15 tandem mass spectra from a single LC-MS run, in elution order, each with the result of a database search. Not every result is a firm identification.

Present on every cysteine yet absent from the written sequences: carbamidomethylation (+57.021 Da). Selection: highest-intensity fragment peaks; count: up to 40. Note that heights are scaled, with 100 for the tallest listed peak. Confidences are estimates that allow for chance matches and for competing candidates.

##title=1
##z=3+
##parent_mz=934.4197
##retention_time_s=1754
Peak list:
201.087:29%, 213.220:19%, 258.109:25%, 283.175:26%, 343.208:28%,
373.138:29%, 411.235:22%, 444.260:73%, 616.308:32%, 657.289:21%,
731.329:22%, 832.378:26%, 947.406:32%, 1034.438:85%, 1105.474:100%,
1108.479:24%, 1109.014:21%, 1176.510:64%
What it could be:
1. AEGDAAAAPGKGAPTSDGTAASDTDGDTPAR	probable
Marked peaks:
m/z 1105.474: y11
m/z 1034.438: y10
m/z 444.260: y4
m/z 1176.510: y12
m/z 616.308: y6
m/z 947.406: y9
m/z 373.138: b4
m/z 201.087: b2
m/z 343.208: y3
m/z 283.175: PGK internal
m/z 832.378: y8
m/z 258.109: b3
m/z 731.329: y7
m/z 411.235: PGKGA internal
m/z 657.289: b8

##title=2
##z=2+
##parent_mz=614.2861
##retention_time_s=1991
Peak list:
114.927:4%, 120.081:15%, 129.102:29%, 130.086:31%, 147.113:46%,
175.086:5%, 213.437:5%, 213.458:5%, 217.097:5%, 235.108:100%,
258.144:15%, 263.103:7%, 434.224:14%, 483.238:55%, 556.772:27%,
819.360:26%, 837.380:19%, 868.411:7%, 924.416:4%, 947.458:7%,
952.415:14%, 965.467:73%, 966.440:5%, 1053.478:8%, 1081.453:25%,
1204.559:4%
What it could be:
1. DFPYRDSAEK	secure
Marked peaks:
m/z 235.108: a2
m/z 965.467: y8
m/z 483.238: y8^2
m/z 147.113: y1
m/z 130.086: y1-NH3
m/z 129.102: y1-H2O
m/z 556.772: y9^2
m/z 1081.453: b9
m/z 120.081: imm(F)
m/z 258.144: y2-H2O
m/z 434.224: y4
m/z 952.415: b8
m/z 868.411: y7
m/z 263.103: b2
m/z 947.458: y8-H2O
m/z 924.416: a8

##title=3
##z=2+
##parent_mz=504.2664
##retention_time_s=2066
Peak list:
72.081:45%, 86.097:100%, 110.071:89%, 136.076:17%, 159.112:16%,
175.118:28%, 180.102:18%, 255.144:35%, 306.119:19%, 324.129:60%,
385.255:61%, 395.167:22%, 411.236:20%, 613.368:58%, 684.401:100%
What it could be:
1. ADHAIDLPR	secure
Marked peaks:
m/z 684.401: y6
m/z 86.097: imm(L/I)
m/z 110.071: imm(H)
m/z 385.255: y3
m/z 324.129: b3
m/z 613.368: y5
m/z 255.144: y2-NH3
m/z 175.118: y1
m/z 395.167: b4
m/z 411.236: y7^2
m/z 306.119: b3-H2O

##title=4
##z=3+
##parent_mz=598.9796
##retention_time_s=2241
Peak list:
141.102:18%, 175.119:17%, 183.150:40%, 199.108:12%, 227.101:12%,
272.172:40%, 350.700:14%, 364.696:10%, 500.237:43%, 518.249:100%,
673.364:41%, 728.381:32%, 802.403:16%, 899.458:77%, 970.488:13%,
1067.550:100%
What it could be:
1. HGVSHPLPAPEAEAQVR	probable
Marked peaks:
m/z 1067.550: y10
m/z 518.249: b5
m/z 899.458: y8
m/z 500.237: b5-H2O
m/z 673.364: y6
m/z 728.381: b7
m/z 175.119: y1
m/z 802.403: y7
m/z 970.488: y9
m/z 199.108: PE-CO internal
m/z 227.101: PE internal
m/z 364.696: b7^2

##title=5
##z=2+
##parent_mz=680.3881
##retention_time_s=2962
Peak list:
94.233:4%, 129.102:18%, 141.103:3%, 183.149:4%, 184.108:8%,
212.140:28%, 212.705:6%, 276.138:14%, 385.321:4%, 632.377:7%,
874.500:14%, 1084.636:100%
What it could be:
1. M(ox)KPIIESTVGIR	probable
Marked peaks:
m/z 1084.636: y10
m/z 212.140: b2-CH4SO
m/z 276.138: b2
m/z 874.500: y8
m/z 632.377: y6

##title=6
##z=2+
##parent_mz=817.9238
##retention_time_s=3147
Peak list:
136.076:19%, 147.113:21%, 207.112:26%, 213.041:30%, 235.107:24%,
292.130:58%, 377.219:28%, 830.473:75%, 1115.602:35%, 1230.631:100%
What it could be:
1. YAGIDGEVPRTESLK	probable
Marked peaks:
m/z 1230.631: y11
m/z 830.473: y7
m/z 292.130: b3
m/z 1115.602: y10
m/z 207.112: a2
m/z 235.107: b2
m/z 147.113: y1
m/z 136.076: imm(Y)

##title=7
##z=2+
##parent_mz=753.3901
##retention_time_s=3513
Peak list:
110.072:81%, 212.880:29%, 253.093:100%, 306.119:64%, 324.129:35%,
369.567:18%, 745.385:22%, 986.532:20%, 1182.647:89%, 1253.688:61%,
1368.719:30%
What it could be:
1. HDAPVQIDAEALAR	probable
Marked peaks:
m/z 253.093: b2
m/z 1182.647: y11
m/z 110.072: imm(H)
m/z 306.119: b3-H2O
m/z 1253.688: y12
m/z 324.129: b3
m/z 1368.719: y13
m/z 745.385: y7
m/z 986.532: y9

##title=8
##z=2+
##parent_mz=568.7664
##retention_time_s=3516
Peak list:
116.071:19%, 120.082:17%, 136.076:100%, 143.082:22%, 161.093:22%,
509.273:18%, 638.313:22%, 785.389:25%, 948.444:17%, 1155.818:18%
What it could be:
1. STYFEGTGFK	probable
Marked peaks:
m/z 136.076: imm(Y)
m/z 785.389: y7
m/z 638.313: y6
m/z 161.093: a2
m/z 509.273: y5
m/z 120.082: imm(F)
m/z 948.444: y8

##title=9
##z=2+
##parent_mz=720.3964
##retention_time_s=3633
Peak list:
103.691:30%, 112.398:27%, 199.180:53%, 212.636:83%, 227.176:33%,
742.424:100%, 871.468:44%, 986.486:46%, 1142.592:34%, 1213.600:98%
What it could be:
1. LLAGVDEPQAGTIR	probable
Marked peaks:
m/z 742.424: y7
m/z 1213.600: y12
m/z 199.180: a2
m/z 986.486: y9
m/z 871.468: y8
m/z 1142.592: y11
m/z 227.176: b2

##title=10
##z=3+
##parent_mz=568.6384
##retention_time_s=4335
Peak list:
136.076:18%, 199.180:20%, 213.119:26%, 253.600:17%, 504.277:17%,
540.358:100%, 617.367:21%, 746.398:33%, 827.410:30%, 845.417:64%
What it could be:
1. LLDRDMTIELSQAAK	probable
Marked peaks:
m/z 845.417: b7
m/z 746.398: y7
m/z 827.410: b7-H2O
m/z 617.367: y6
m/z 199.180: a2
m/z 504.277: y5

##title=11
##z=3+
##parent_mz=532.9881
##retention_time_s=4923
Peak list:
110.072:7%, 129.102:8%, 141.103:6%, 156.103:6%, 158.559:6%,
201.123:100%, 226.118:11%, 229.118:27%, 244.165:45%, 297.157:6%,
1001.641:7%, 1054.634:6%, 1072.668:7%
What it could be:
1. DIAPQAPVHLLVVPK	probable
Marked peaks:
m/z 201.123: a2
m/z 244.165: y2
m/z 229.118: b2
m/z 226.118: PQ internal
m/z 129.102: y1-H2O
m/z 1072.668: y10
m/z 110.072: imm(H)
m/z 1001.641: y9
m/z 297.157: APQ internal

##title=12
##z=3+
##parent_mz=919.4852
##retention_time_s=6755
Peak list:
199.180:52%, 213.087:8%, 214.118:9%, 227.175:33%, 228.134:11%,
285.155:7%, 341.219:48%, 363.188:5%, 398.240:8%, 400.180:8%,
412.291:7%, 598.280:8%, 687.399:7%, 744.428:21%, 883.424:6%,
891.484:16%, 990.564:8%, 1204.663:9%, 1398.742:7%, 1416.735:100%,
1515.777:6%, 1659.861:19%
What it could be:
1. ILNVADVSGDLGSVPDVDVFGPVKTDK	probable
Marked peaks:
m/z 1416.735: y13
m/z 199.180: a2
m/z 341.219: b3
m/z 227.175: b2
m/z 744.428: y7
m/z 1659.861: y16
m/z 891.484: y8
m/z 228.134: LN internal
m/z 1204.663: y11
m/z 214.118: NV internal
m/z 398.240: LNVA internal
m/z 990.564: y9
m/z 213.087: PD internal
m/z 400.180: NVAD internal
m/z 687.399: y6
m/z 285.155: NVA internal
m/z 1398.742: y13-H2O
m/z 363.188: y3

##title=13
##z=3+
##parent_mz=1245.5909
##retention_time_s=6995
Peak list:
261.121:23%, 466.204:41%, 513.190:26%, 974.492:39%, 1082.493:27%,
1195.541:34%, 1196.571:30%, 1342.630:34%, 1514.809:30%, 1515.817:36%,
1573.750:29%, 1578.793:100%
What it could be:
1. AGHEAPYNIELFSGSPDDANAPVFFNGAM(ox)DVLQPK	uncertain
Marked peaks:
m/z 1578.793: y14
m/z 466.204: b5
m/z 974.492: y9
m/z 1342.630: b12
m/z 1573.750: b15
m/z 1082.493: b10
m/z 513.190: PDDAN internal
m/z 261.121: PY internal

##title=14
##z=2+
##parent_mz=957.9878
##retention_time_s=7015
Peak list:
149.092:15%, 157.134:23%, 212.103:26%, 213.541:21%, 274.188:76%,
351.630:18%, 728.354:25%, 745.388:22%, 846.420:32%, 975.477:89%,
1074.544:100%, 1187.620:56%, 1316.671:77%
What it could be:
1. AIEDGLELVETGLADDVR	probable
Marked peaks:
m/z 1074.544: y10
m/z 975.477: y9
m/z 1316.671: y12
m/z 274.188: y2
m/z 1187.620: y11
m/z 846.420: y8
m/z 728.354: b7
m/z 157.134: a2
m/z 745.388: y7

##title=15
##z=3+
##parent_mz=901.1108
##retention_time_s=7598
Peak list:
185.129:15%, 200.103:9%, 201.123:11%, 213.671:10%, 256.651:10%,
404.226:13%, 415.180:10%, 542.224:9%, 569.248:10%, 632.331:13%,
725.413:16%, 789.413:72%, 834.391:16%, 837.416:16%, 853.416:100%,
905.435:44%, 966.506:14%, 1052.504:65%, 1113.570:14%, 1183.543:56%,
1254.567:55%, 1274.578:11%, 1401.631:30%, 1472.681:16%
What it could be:
1. ALDDATAETMLAQGTVFIPTLTM(ox)M(ox)K	probable
Marked peaks:
m/z 853.416: y7
m/z 789.413: y7-CH4SO
m/z 1472.681: b15-NH3
m/z 185.129: b2
m/z 1113.570: y9
m/z 966.506: y8
m/z 569.248: b6-H2O
m/z 415.180: b4
m/z 542.224: y4

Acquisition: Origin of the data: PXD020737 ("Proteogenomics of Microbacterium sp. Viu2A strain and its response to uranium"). Material from Microbacterium sp. was analysed. Shotgun proteomics of the bacterium Microbacterium sp. Viu2A exposed to 10 µM uranyl nitrate versus an unexposed control. Cells were sampled 30 min, 4 h and 24 h after exposure, and proteins were identified against a database derived from the strain's complete genome. Sample details: strain: Viu2A. Cleavage enzyme: trypsin. The peptides were measured on Q Exactive HF.